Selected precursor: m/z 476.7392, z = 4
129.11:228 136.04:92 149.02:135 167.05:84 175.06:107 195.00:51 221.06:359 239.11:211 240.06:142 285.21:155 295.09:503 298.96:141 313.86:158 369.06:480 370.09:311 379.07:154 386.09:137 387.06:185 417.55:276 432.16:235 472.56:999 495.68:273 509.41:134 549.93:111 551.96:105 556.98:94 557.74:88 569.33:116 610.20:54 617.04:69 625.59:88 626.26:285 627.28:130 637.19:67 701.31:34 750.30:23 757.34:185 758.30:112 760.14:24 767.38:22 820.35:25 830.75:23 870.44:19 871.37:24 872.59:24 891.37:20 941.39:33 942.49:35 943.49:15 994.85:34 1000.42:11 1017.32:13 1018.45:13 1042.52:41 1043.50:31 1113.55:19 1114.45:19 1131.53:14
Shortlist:
- QKYPHHATAIMGHQER (prob. 99%)
Modified residues: none
Formula: C82H126N28O23S
Calculated monoisotopic mass: 1902.9271 Da
Precursor error: +0.3 ppm
Intensity explained: 55%
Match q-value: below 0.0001
Assignments:
ion	m/z
y1	175.06
y3	432.16
y4	569.33
y4^2	285.21
y5	626.26
y5^2	313.86
y6	757.34
y6^2	379.07
y7	870.44
y8	941.39
y9	1042.52
y10	1113.55
y11^2	625.59
y11^3	417.55
y13^3	495.68
y14^3	549.93
b2^2	129.11
b2-H2O	239.11
b5-NH3	637.19
parent-H2O^4	472.56
imm Y	136.04
y5 iso1	627.28
y6 iso1	758.30
y9 iso1	1043.50

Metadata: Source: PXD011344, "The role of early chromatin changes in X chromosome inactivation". The material is from Mus musculus. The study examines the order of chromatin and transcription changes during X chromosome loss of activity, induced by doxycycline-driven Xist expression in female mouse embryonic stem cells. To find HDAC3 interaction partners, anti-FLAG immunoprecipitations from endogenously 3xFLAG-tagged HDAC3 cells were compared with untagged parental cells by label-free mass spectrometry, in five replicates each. Sample details: strain: TX1072 female embryonic stem cell line or derived clone; material: embryonic stem cell nuclear extract; extract: anti-FLAG immunoprecipitation, on-bead digest. Digestion of the proteins employed trypsin. The mass spectrometer used was Orbitrap Fusion, with HCD as the fragmentation method. MS2 resolution: low (0.5 m/z tolerance).